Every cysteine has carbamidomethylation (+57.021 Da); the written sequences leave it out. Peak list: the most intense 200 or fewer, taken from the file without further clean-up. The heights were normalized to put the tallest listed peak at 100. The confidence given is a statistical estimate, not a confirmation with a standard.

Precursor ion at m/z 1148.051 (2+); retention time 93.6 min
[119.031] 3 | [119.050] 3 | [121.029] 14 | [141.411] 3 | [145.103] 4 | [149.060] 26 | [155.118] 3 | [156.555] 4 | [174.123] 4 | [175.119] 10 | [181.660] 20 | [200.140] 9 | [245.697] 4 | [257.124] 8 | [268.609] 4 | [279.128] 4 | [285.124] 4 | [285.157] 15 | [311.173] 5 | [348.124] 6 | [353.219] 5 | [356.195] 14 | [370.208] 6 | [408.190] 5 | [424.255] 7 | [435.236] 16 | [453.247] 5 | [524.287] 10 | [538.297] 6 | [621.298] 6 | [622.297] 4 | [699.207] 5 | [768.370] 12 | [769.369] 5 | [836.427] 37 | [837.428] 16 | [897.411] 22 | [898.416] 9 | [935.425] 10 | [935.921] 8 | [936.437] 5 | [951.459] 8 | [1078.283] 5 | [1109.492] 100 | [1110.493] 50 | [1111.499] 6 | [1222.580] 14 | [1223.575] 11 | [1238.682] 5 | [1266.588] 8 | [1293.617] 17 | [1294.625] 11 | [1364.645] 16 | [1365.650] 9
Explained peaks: [(175.119, "y1"), (257.124, "internal GQA"), (285.157, "b3"), (348.124, "internal M[+15.9949]EA"), (353.219, "internal AAIP"), (356.195, "b4"), (370.208, "internal GQAL"), (435.236, "y3"), (538.297, "b6-H2O"), (621.298, "y5"), (622.297, "y5 iso1"), (768.370, "y6"), (769.369, "y6 iso1"), (897.411, "y7"), (898.416, "y7 iso1"), (1109.492, "y9"), (1110.493, "y9 iso1"), (1111.499, "y9 iso2"), (1222.580, "y10"), (1223.575, "y10 iso1"), (1293.617, "y11"), (1294.625, "y11 iso1"), (1364.645, "y12"), (1365.650, "y12 iso1")]
Best hit: VGQALSVM[+15.9949]EAAIPDEFGEPYR, 0.99
Modified residues: oxidation on M8
Calculated mass: 2294.0889 Da
Matched intensity: 61%
Backbone bonds with an ion: 11 of 20
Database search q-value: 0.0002
Neutral mass: 2294.087 Da
Residues the ladder does not order: V1-Q3, L5-E9, P13-D14, G17-E18, P19-Y20

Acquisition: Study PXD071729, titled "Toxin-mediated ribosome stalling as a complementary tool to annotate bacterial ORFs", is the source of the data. This sample is of Mycobacterium tuberculosis H37Rv origin. The proteins were cleaved with trypsin. Run on Orbitrap Eclipse.